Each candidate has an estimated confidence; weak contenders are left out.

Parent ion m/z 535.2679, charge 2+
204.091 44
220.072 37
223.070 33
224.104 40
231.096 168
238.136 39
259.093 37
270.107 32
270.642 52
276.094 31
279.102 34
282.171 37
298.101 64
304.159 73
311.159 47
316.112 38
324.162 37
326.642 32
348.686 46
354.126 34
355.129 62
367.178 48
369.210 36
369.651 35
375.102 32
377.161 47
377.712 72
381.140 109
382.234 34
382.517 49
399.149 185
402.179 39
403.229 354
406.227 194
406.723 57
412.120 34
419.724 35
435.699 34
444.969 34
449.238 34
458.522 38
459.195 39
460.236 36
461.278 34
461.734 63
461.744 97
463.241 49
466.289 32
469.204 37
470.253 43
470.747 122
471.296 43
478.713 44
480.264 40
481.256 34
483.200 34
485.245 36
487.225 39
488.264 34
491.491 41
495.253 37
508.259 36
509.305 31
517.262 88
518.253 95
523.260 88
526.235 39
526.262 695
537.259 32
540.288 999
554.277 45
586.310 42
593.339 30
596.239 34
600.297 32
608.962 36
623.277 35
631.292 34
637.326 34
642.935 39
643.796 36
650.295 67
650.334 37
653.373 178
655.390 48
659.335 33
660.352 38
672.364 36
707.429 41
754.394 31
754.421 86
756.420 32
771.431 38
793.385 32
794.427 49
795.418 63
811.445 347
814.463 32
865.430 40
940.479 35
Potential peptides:
  EEGTIHVER (confident)
Molecular formula: C44H72N14O17
Calculated monoisotopic mass: 1068.5200 Da
Explained intensity: 54%
Protein: Late embryogenesis abundant protein At3g53040 (LOC101492177, A0A1S3E2A8)
Precursor neutral mass: 1068.521 Da
Peptide ends: one end was not made by the enzyme
Residues whose order the peaks leave open: E8-R9
Fragment matches: 231.096: a2+ | 259.093: b2+ | 298.101: b3-H2O+ | 304.159: y2+ | 316.112: b3+ | 377.712: y6++ | 399.149: b4-H2O+ | 403.229: y3+ | 406.227: y7++ | 461.744: y8-H2O++ | 470.747: y8++ | 523.260: y4-NH3+ | 526.262: parent-H2O++ | 540.288: y4+ | 653.373: y5+ | 754.421: y6+ | 794.427: y7-NH3+ | 811.445: y7+ | 940.479: y8+

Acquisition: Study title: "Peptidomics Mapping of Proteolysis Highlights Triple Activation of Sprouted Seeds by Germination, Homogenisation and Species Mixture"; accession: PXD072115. Instrument: timsTOF Pro.